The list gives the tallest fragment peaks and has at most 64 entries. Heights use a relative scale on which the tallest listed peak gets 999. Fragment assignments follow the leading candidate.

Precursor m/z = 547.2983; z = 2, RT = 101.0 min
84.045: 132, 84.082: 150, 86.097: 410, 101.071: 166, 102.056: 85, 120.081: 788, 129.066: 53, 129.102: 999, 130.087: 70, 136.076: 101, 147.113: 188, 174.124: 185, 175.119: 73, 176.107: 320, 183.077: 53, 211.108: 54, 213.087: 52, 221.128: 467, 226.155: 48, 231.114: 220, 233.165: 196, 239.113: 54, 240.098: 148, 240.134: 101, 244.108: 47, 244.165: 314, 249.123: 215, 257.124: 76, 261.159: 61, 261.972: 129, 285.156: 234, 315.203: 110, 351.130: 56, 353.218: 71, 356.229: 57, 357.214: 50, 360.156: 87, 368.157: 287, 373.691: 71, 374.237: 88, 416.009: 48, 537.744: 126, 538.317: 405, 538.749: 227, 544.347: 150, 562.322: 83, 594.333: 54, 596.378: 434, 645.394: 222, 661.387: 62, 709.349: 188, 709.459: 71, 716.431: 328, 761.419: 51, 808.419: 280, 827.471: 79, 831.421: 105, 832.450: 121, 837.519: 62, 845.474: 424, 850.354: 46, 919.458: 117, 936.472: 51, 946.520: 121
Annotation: 147.113 (y1 +K) | 374.237 (y3 +QV) | 544.347 (y5 +GI) | 645.394 (y6 +T) | 716.431 (y7 +A) | 845.474 (y8 +E) | 946.520 (y9 +T) | 249.123 (b2 +FT) | 129.102 (y1-H2O) | 130.087 (y1-NH3) | 356.229 (y3-H2O) | 357.214 (y3-NH3) | 231.114 (b2-H2O) | 360.156 (b3-H2O) | 221.128 (a2) | 84.045 (imm. E-H2O) | 84.082 (imm. K-NH3) | 86.097 (imm. L/I) | 101.071 (imm. Q) | 102.056 (imm. E) | 120.081 (imm. F)
Rank 1: FTEATGIQVK - 0.99
Mods: none
Monoisotopic mass: 1092.5815 Da
Mass error: +0.5 ppm
Bonds covered: 7 of 9
Observed mass: 1092.582 Da
Residues the ladder does not order: G6-I7, Q8-V9
Likely interfering peptide: QQQLPALAPK (2+), giving 244.165 (y2) | 257.124 (b2) | 315.203 (y3) | 596.378 (y6) | 709.459 (y7) | 837.519 (y8)

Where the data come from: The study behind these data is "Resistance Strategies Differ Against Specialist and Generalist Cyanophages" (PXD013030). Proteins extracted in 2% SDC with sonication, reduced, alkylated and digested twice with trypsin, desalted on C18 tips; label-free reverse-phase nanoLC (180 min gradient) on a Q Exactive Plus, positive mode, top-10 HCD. Protease used: trypsin. Frag. method: HCD.